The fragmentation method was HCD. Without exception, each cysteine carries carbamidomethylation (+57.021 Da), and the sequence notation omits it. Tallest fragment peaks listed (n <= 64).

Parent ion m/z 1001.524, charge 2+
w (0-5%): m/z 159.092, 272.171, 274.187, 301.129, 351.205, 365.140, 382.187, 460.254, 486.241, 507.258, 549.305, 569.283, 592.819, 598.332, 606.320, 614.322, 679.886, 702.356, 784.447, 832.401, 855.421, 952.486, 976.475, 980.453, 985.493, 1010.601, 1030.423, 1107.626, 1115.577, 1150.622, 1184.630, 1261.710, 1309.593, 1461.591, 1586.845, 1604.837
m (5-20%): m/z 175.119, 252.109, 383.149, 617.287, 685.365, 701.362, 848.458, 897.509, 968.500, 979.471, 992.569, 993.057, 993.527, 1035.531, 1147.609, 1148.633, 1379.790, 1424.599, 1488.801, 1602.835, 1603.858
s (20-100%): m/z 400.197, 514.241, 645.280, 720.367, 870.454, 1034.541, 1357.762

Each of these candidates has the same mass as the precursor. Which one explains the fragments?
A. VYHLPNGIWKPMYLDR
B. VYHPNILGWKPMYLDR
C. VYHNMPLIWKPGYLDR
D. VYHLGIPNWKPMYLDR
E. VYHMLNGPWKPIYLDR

C fits best. b and y ions with a match: 4 for A, 4 for B, 13 for C, 4 for D and 4 for E.

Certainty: 0.99
Fragment ions: 175.119 y1 +R, 720.367 y6, 848.458 y7 +K, 1034.541 y8 +W, 1357.762 y11 +PLI, 1488.801 y12 +M, 1602.835 y13 +N, 870.454 y14(2+) +H, 400.197 b3 +VYH, 514.241 b4 +N, 645.280 b5 +M, 855.421 b7 +PL, 968.500 b8 +I, 702.356 y6-18, 382.187 b3-18, 569.283 b9-17(2+), 617.287 a5, 252.109 internal HN, 301.129 internal YH, 383.149 internal HNM, 159.092 immonium W